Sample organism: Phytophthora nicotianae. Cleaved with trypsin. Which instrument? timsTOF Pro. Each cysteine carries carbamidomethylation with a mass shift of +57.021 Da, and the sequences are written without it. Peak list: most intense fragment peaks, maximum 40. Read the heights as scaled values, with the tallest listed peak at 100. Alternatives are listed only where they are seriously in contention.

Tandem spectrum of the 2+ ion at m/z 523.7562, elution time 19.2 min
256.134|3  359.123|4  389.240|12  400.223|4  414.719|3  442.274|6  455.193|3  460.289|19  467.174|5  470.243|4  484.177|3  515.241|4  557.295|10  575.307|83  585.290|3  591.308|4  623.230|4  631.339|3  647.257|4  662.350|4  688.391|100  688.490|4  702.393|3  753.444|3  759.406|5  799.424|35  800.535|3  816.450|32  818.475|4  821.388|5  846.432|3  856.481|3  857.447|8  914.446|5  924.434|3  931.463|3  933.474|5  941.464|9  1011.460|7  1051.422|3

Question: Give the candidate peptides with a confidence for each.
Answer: DDQLDALEK [0.99]

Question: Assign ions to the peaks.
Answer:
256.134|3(n/a)  359.123|4(b3)  389.240|12(y3)  400.223|4(n/a)  414.719|3(n/a)  442.274|6(y4-H2O)  455.193|3(n/a)  460.289|19(n/a)  467.174|5(n/a)  470.243|4(n/a)  484.177|3(n/a)  515.241|4(precursor-NH3^2)  557.295|10(y5-H2O)  575.307|83(y5)  585.290|3(n/a)  591.308|4(n/a)  623.230|4(n/a)  631.339|3(n/a)  647.257|4(n/a)  662.350|4(n/a)  688.391|100(y6)  688.490|4(n/a)  702.393|3(n/a)  753.444|3(n/a)  759.406|5(n/a)  799.424|35(y7-NH3)  800.535|3(n/a)  816.450|32(y7)  818.475|4(n/a)  821.388|5(n/a)  846.432|3(n/a)  856.481|3(n/a)  857.447|8(n/a)  914.446|5(y8-NH3)  924.434|3(n/a)  931.463|3(y8)  933.474|5(n/a)  941.464|9(n/a)  1011.460|7(n/a)  1051.422|3(n/a)

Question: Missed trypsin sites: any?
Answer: Missed sites: 0.